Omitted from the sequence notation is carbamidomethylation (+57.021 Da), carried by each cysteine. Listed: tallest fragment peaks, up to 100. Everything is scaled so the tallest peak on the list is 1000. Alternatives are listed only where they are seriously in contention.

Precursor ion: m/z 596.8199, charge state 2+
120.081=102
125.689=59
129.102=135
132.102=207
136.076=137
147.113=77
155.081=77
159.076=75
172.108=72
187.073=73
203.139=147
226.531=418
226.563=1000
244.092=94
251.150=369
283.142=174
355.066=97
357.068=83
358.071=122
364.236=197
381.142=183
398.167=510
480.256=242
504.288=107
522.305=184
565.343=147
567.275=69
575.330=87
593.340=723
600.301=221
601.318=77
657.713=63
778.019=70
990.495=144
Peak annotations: 132.102: y1 +L, 203.139: y2 +A, 600.301: y6, 251.150: b2 +IH, 364.236: b3 +I, 522.305: b5 +SA, 593.340: b6 +A, 990.495: b10, 504.288: b5-H2O, 575.330: b6-H2O, 565.343: a6, 283.142: int(PGQ), 398.167: int(PGQD)
First choice: IHISAAPGQDAL [0.99]
Molecular formula: C52H85N15O17
Precursor mass error: +0.4 ppm
Bond coverage: 6 of 11
Protein: Uncharacterized protein (FOMPIDRAFT_1023367, S8EDJ6)
Protein positions: 164-175
Neutral mass: 1191.625 Da
Cleavage: one end was not made by the enzyme

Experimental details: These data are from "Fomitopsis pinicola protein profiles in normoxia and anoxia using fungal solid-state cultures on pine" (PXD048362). Organism of origin: Fomitopsis pinicola. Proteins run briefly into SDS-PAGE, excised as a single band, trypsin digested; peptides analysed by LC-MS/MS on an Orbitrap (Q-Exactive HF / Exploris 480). Protease used: trypsin. Acquired on Orbitrap Exploris 480.